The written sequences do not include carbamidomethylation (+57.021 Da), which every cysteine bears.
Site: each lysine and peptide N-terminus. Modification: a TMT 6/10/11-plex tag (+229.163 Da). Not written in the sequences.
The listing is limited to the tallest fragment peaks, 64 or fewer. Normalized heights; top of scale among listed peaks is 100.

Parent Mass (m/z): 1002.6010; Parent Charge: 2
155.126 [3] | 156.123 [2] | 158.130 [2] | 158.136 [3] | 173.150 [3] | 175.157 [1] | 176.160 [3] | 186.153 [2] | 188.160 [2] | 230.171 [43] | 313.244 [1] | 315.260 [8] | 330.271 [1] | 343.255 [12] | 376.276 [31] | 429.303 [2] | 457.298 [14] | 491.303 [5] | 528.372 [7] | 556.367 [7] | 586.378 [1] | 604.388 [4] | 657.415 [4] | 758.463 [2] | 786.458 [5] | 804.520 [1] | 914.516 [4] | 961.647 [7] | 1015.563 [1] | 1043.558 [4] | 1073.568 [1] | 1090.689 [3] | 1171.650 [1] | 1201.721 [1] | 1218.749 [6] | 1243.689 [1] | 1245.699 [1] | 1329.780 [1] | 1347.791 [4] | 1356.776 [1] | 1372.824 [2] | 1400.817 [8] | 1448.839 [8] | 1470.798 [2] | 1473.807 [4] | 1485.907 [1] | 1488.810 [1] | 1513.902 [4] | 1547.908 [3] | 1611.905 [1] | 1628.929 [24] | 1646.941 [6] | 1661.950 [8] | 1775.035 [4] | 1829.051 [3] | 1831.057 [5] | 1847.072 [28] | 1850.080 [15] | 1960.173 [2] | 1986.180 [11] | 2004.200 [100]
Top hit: LNVTEQEKIDK
Est. probability: 0.99
Elemental formula: C80[13C]12H157N18[15N]3O27 | Theoretical neutral mass: 2003.1871 Da | Precursor error: +0.2 ppm | Matched intensity: 75% | Bonds covered: 10 of 10 | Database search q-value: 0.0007 | Taxon: Homo sapiens
Matched peaks:
whole tag 230.17
a1+ 315.26
b1+ 343.26
y1+ 376.28
a2+ 429.30
b2+ 457.30
y2+ 491.30
a3+ 528.37
b3+ 556.37
y3-H2O+ 586.38
y3+ 604.39
b4+ 657.42
a5+ 758.46
b5+ 786.46
b6+ 914.52
y4+ 961.65
a7+ 1015.56
b7+ 1043.56
y5+ 1090.69
y6-NH3+ 1201.72
y6+ 1218.75
y7-H2O+ 1329.78
y7+ 1347.79
a8+ 1372.82
b8+ 1400.82
y8+ 1448.84
a9+ 1485.91
b9+ 1513.90
y9+ 1547.91
b10-NH3+ 1611.91
b10+ 1628.93
y10+ 1661.95
parent+ 2004.20

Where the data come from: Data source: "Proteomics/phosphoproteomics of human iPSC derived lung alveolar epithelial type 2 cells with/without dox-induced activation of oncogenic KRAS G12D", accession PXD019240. Organism of origin: Homo sapiens. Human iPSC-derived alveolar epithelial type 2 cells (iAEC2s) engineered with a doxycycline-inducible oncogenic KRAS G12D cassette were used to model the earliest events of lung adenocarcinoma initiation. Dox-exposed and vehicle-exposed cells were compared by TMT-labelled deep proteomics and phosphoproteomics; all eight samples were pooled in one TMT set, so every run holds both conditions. Tryptic digestion, TMT 10-plex labelling of eight samples, pooling, basic reversed-phase HPLC into 12 fractions; each fraction analysed directly for proteome and after phosphopeptide enrichment; HCD on Q Exactive HF-X; MaxQuant/Andromeda peak lists. The sample: strain: iPSC line with NKX2-1 GFP and SFTPC tdTomato reporters; material: iPSC-derived alveolar epithelial type 2 cells; genotype: doxycycline-inducible KRAS G12D in AAVS1; extract: whole proteome; tmt mix: doxycycline vs vehicle. The proteins had been digested by trypsin. MS used: Q Exactive HF-X. The peak lists were processed by MaxQuant, which moves fragments of known charge to their 1+ m/z.